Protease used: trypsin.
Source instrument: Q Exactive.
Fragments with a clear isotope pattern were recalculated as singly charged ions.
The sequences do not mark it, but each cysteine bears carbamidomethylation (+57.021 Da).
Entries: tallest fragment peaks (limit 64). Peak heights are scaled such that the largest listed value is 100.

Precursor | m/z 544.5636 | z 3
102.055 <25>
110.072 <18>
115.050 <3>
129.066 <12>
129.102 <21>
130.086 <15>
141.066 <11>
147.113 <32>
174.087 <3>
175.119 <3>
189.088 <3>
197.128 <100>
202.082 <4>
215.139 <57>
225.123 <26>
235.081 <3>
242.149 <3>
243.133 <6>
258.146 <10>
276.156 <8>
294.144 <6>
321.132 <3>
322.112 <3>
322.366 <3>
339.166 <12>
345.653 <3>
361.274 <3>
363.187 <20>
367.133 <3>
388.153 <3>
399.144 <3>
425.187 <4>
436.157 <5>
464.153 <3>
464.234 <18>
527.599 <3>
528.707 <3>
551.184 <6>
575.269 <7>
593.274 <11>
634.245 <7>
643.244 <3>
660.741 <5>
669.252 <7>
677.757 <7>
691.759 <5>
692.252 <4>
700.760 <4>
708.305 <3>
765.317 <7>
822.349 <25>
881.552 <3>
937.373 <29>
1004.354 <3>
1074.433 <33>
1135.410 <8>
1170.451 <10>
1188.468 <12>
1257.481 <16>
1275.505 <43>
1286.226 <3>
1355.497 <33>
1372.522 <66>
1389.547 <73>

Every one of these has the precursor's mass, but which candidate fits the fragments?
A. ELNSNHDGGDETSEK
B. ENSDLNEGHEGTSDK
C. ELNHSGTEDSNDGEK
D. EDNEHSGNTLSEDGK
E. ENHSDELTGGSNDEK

Candidate A. In terms of matched b and y ions, the counts are 14 for A, 1 for B, 5 for C, 1 for D and 2 for E.

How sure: very high, 99%
Identified fragments:
ion	m/z
a1	102.06
immonium H	110.07
int GG	115.05
y1-18	129.10
y1-17	130.09
y1	147.11
int NS-28	174.09
int TS	189.09
int NS	202.08
a2	215.14
b2-18	225.12
b2	243.13
y2-18	258.15
y2	276.16
b3-18	339.17
y6-18^2	345.65
y3	363.19
int NHD	367.13
y4	464.23
y5-18	575.27
y5	593.27
y6	708.31
y7	765.32
y8	822.35
y9	937.37
y10	1074.43
y11	1188.47
y12	1275.51
y13-17	1372.52
y13	1389.55